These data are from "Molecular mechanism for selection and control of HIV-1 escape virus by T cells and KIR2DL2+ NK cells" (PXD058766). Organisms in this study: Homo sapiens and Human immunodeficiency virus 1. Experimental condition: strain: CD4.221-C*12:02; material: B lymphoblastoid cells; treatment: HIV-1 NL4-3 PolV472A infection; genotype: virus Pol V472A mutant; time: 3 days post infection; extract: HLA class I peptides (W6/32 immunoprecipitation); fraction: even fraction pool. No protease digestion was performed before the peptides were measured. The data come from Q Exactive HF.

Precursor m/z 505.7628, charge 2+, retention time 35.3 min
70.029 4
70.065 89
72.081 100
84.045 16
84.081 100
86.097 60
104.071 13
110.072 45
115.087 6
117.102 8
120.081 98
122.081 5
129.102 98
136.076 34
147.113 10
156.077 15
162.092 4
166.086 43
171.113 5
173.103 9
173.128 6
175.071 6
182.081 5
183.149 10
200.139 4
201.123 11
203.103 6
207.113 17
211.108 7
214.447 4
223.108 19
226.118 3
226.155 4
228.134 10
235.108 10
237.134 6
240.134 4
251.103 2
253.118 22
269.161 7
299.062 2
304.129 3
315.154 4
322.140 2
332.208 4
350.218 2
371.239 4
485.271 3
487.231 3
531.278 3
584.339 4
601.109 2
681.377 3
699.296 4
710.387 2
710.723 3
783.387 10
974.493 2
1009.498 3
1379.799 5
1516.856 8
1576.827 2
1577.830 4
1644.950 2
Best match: VQKEVSSSF (prob. 0.95)
PTMs: none; Molecular formula: C44H71N11O16; Calculated monoisotopic mass: 1009.5080 Da; Mass error: +3.0 ppm; Matched intensity: 42%; Bond coverage: 5 of 8; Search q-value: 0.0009; Protein: Mitochondrial carrier homolog 2 (MTCH2, Q9Y6C9); Measured neutral mass: 1009.511 Da; Order taken from the database: V1-Q2, K3-E4
Annotated peaks:
72.08: immonium V
84.05: immonium E-H2O
84.08: immonium K-NH3
120.08: immonium F
166.09: y1+
200.14: a2+
211.11: b2-NH3+
228.13: b2+
235.11: y2-H2O+
253.12: y2+
322.14: y3-H2O+
485.27: b4+
584.34: b5+
783.39: y7+